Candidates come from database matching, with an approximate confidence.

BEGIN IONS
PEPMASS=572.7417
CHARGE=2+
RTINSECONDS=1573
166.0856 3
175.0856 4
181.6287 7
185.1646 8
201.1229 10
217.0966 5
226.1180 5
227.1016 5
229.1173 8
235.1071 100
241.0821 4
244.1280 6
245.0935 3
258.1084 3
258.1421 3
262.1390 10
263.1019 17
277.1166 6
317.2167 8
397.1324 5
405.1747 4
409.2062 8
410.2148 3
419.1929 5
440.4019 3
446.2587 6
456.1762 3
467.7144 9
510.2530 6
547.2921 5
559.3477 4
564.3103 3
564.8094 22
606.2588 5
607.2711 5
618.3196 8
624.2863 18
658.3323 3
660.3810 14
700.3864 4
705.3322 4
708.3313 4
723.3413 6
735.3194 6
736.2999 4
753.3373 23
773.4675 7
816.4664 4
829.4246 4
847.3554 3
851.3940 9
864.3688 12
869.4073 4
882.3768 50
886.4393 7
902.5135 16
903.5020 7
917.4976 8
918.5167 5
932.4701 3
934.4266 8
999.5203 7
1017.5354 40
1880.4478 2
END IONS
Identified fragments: 262.1390: y2 +DK, 409.2062: y3 +F, 510.2530: y4 +T, 624.2863: y5 +N, 753.3373: y6 +E, 882.3768: y7 +E, 263.1019: b2 +DF, 244.1280: y2-18, 607.2711: y5-17, 735.3194: y6-18, 736.2999: y6-17, 864.3688: y7-18, 245.0935: b2-18, 235.1071: a2, 277.1166: internal-FE
Leading candidate: DFEENTFDK
Confidence: very strong, 99%
Alternatives: n/a
Elemental formula: C50H69N11O20
Precursor mass error: -2.8 ppm
Bond coverage: 6 of 8
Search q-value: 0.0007
Protein: Sterol 24-C-methyltransferase ERG6 (ERG6, P25087)
Position in protein: 182-190
Protein's organism: Saccharomyces cerevisiae
Observed mass: 1143.469 Da
Cleavage: one end was not made by the enzyme
Residues the ladder does not order: D1-F2, D8-K9

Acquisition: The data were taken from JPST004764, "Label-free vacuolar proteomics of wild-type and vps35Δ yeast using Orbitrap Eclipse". Species: Saccharomyces cerevisiae. Recorded for this sample: strain: BY4741; material: isolated vacuoles; genotype: wild type; time: stationary phase. Protease: trypsin. Note that the data were acquired on Orbitrap Eclipse with HCD fragmentation.